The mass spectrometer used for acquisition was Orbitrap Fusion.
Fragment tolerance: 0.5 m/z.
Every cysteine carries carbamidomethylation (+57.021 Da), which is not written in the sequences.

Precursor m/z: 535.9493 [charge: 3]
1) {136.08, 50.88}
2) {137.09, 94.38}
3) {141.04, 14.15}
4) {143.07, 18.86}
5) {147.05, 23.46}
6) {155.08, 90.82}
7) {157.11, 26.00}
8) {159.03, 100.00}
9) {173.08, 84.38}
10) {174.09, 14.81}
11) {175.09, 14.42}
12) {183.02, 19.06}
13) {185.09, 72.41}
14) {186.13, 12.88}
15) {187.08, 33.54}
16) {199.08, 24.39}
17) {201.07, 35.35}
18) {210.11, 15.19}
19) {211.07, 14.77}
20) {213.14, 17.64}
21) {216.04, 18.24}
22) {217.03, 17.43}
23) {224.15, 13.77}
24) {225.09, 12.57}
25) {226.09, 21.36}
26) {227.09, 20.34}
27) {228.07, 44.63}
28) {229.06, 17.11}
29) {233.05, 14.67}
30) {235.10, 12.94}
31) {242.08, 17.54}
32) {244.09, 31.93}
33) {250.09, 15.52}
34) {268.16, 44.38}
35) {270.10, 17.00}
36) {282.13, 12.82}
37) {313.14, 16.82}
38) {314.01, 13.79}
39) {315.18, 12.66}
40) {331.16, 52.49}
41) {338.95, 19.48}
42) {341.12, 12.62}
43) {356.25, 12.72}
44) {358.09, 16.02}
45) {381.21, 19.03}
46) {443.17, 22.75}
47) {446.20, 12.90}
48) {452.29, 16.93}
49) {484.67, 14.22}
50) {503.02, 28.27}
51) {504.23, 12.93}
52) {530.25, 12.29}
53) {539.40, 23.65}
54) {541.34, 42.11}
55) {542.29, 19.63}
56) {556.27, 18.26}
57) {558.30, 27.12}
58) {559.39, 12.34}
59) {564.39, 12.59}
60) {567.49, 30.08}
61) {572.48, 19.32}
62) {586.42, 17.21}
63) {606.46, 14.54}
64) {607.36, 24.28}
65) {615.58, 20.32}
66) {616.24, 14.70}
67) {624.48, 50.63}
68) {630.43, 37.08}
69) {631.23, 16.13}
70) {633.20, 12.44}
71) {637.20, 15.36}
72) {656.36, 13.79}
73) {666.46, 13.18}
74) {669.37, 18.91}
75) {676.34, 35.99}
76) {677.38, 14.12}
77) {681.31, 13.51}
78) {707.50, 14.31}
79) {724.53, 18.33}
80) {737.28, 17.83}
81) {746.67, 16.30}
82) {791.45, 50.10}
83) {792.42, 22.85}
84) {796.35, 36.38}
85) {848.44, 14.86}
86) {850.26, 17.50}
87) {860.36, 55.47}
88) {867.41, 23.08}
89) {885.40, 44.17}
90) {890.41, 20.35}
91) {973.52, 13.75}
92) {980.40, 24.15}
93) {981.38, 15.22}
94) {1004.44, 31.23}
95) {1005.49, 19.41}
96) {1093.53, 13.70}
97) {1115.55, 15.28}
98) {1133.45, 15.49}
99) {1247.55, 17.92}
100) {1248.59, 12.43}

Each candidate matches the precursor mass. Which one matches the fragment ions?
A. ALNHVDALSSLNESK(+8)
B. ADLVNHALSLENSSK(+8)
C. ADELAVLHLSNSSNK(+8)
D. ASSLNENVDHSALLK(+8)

Answer: D
Matches (b and y ions) = 7 for A, 7 for B, 6 for C and 22 for D.

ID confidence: 99%
Assigned peaks: y1 at 155.08, y2 at 268.16, y3 at 381.21, y4 at 452.29, y5 at 539.40, y5++ at 270.10, y6 at 676.34, y7 at 791.45, y8 at 890.41, y8++ at 446.20, y9 at 1004.44, y9++ at 503.02, y10++ at 567.49, y11 at 1247.55, y11++ at 624.48, y12++ at 681.31, y13++ at 724.53, b2 at 159.03, y1-H2O at 137.09, b2-H2O at 141.04, b3-H2O at 228.07, b4-H2O at 341.12, precursor-H2O+++ at 530.25, y6 isotope at 677.38, y7 isotope at 792.42, y9 isotope at 1005.49, y11 isotope at 1248.59